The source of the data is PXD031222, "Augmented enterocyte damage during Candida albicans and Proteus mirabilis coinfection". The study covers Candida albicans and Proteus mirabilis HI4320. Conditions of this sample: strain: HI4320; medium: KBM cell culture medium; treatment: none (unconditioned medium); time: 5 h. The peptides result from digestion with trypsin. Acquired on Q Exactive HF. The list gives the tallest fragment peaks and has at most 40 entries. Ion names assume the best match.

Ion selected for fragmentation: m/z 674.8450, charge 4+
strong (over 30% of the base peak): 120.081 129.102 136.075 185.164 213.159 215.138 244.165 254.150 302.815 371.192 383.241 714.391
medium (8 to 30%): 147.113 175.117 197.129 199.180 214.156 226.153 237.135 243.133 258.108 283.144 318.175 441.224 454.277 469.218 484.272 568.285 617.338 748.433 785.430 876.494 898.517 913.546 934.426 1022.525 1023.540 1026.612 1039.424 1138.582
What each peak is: 136.075 immonium Y, 714.391 y6, 120.081 immonium F, 371.192 b3, 215.138 a2, 129.102 y1-18, 383.241 y3, 469.218 int(PYAH), 243.133 b2, 785.430 y7, 454.277 y4, 147.113 y1, 898.517 y8, 617.338 y5, 568.285 int(PYAHV), 484.272 b4
Proposed peptides:
* IEQLYPFPHDDMAQILAPYAHVK 90%
Modified residues: none
Elemental formula: C126H186N30O34S
Calculated monoisotopic mass: 2695.3468 Da
Precursor mass error: +1.5 ppm
Bonds covered: 10 of 22
Protein's organism: Proteus mirabilis
Observed mass: 2695.351 Da
Order taken from the database: I1-E2, Y5-I15, H21-V22